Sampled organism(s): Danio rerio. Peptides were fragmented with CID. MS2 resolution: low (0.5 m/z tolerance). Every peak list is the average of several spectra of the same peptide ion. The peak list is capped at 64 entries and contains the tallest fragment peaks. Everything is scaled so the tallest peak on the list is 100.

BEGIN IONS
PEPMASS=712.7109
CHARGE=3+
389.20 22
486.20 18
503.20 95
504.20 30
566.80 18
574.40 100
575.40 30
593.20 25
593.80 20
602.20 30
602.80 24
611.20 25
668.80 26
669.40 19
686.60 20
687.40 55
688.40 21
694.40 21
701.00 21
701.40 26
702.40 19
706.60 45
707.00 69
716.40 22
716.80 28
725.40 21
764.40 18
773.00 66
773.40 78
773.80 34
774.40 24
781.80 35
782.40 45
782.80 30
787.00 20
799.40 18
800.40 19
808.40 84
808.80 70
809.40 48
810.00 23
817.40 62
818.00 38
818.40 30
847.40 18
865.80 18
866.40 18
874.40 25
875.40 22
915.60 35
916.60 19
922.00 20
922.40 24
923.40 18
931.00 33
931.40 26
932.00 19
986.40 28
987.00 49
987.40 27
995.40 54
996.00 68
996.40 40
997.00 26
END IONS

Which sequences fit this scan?
* VHVVTGTPEETADLLANLEK, 99%

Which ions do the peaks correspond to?
y5 at 574.40, y4 at 503.20, p-H2O 3+ at 707.00, b19 2+ at 996.00, b16 2+ at 817.40, y6 at 687.40, b15 2+ at 782.40, y8 at 915.60, b18 2+ at 931.00, y4 isotope at 504.20, b13 2+ at 668.80, y3 at 389.20, b14 2+ at 725.40, b7 at 694.40, y6 isotope at 688.40, y8 isotope at 916.60, y7 at 800.40

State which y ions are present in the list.
y3, y4, y5, y6, y7 and y8.

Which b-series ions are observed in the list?
b7, b13, b14, b15, b16, b18 and b19.